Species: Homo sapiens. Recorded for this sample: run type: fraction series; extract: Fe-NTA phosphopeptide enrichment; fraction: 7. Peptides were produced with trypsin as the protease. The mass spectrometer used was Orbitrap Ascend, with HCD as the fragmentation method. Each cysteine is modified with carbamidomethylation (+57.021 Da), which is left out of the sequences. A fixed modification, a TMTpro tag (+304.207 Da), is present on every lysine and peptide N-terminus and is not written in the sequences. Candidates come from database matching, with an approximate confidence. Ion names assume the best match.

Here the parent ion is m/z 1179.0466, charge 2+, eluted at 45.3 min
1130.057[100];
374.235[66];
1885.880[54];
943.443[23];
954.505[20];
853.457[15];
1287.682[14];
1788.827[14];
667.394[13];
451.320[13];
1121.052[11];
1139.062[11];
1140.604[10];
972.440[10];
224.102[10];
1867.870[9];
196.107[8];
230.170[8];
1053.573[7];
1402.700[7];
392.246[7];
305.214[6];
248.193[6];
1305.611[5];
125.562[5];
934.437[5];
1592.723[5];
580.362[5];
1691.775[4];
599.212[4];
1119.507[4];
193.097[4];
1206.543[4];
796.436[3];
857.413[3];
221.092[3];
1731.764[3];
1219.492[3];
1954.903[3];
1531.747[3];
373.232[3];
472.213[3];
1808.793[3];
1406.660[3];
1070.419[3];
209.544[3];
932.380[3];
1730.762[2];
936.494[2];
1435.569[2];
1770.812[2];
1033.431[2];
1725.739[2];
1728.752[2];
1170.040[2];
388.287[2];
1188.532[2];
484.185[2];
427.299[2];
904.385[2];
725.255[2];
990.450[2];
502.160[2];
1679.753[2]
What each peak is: tag ion at 305.21 | y1 at 451.32 | b1 at 472.21 | internal-PPCE at 484.19 | internal-PCED at 502.16 | y2 at 580.36 | internal-PPCED at 599.21 | y3 at 667.39 | y4 at 796.44 | y5 at 853.46 | b5-H3PO4 at 857.41 | y14-H2O++ at 934.44 | y6-H2O at 936.49 | y14++ at 943.44 | y6 at 954.51 | b6-H3PO4 at 972.44 | y7 at 1053.57 | b6 at 1070.42 | b7-H3PO4 at 1119.51 | parent-H3PO4++ at 1130.06 | y8 at 1140.60 | parent-H2O++ at 1170.04 | b8-H3PO4 at 1206.54 | y9 at 1287.68 | b9-H3PO4 at 1305.61 | y10 at 1402.70 | b10-H3PO4 at 1406.66 | y11 at 1531.75 | b12-H3PO4 at 1592.72 | b13-H3PO4 at 1679.75 | y12 at 1691.78 | y13-H2O at 1770.81 | y13 at 1788.83 | b14-H3PO4 at 1808.79 | y14-H2O at 1867.87 | y14 at 1885.88
Candidate: S(ph)PPCEDFSVTGESEK - 0.99
Molecular formula: C85[13C]14H156N19[15N]4O38PS
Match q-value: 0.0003
Protein's organism: Homo sapiens